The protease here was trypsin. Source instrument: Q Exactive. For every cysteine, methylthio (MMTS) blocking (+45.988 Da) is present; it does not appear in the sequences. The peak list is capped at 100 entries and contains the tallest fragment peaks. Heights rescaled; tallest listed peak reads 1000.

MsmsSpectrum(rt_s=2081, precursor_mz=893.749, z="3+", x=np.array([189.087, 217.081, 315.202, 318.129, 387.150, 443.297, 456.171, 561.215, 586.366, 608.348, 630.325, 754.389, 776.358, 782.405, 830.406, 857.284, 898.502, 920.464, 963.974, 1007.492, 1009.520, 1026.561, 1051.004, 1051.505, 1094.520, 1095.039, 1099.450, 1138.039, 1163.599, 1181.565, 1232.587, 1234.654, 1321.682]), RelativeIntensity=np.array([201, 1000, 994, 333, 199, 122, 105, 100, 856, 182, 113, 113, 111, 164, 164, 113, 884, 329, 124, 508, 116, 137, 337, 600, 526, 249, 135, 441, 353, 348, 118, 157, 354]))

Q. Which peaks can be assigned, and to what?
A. 189.087 is a2, 217.081 is b2, 315.202 is y3, 318.129 is b3, 387.150 is b4-H2O, 443.297 is y4, 561.215 is b6-H2O, 754.389 is y14++, 898.502 is y8, 920.464 is y18++, 963.974 is y19++, 1007.492 is y20++, 1009.520 is y9-NH3, 1026.561 is y9, 1051.004 is y21++, 1051.505 is y21++ iso1, 1094.520 is y22++, 1138.039 is y23++, 1163.599 is y10, 1181.565 is y24++, 1234.654 is y11, 1321.682 is y12

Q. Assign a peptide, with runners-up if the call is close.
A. TDTSSSSSSSSASSVSAHQPTQEKPAK, 99%

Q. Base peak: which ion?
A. The ion b2 accounts for m/z 217.081: the first 2 residues (TD), charge 1+.

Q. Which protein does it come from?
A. Plasma membrane ATPase 1 (PMA1, P05030), residues 2 to 28.

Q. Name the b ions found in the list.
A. b2 and b3.